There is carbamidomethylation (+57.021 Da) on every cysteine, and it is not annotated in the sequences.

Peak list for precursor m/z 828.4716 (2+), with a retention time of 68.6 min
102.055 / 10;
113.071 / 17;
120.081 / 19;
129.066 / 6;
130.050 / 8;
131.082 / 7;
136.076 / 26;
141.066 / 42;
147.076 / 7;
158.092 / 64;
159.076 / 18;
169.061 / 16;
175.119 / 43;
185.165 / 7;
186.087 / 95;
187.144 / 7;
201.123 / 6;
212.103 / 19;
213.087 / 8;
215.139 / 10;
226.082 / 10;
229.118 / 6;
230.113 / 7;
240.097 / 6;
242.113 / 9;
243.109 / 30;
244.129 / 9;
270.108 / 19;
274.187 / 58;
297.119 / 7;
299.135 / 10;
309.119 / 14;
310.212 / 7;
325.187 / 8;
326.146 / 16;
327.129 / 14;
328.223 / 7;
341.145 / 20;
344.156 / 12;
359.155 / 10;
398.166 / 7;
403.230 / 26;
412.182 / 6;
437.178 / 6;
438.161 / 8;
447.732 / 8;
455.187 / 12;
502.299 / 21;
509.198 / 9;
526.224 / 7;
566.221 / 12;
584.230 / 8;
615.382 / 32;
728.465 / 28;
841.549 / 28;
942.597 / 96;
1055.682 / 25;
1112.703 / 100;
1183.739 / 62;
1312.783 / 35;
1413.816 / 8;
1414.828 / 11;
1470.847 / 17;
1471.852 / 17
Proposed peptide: NAGTEAGITLLLVEVR - 99%
Mods: none | Molecular formula: C72H126N20O24 | Share of listed intensity explained: 79% | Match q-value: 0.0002 | Neutral mass: 1654.929 Da
Explained peaks: {"175.119": "y1", "274.187": "y2", "403.230": "y3", "502.299": "y4", "615.382": "y5", "728.465": "y6", "841.549": "y7", "942.597": "y8", "1055.682": "y9", "1112.703": "y10", "1183.739": "y11", "1312.783": "y12", "1470.847": "y14", "186.087": "b2", "243.109": "b3", "344.156": "b4", "169.061": "b2-NH3", "226.082": "b3-NH3", "326.146": "b4-H2O", "327.129": "b4-NH3", "455.187": "b5-H2O", "526.224": "b6-H2O", "584.230": "b7-NH3", "158.092": "a2", "129.066": "int. AG", "131.082": "int. GT-CO", "141.066": "int. GT-H2O", "159.076": "int. GT", "187.144": "int. IT-CO", "201.123": "int. VE-CO", "212.103": "int. AGT-H2O", "215.139": "int. IT", "229.118": "int. VE", "230.113": "int. AGT", "310.212": "int. ITL-H2O", "328.223": "int. ITL", "359.155": "int. AGTE", "102.055": "imm(E)", "1471.852": "y14 M+1"}

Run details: Source species: Synechococcus elongatus PCC 7942 = FACHB-805. The study examines how thylakoid membranes and photosynthetic complexes are formed in the cyanobacterium Synechococcus elongatus PCC 7942. Thylakoid biogenesis was modulated by light: cultures were grown 14 days under growth light or high light, then the high-light culture was moved to low light for 5 days. Thylakoid membrane proteomes were compared across these stages by label-free quantification. Recorded for this sample: strain: PCC 7942; material: isolated thylakoid membranes; genotype: wild type; medium: BG11; treatment: growth light (40 µmol photons m-2 s-1); time: 14 days. For digestion, trypsin was used. Note that the instrument was Q Exactive.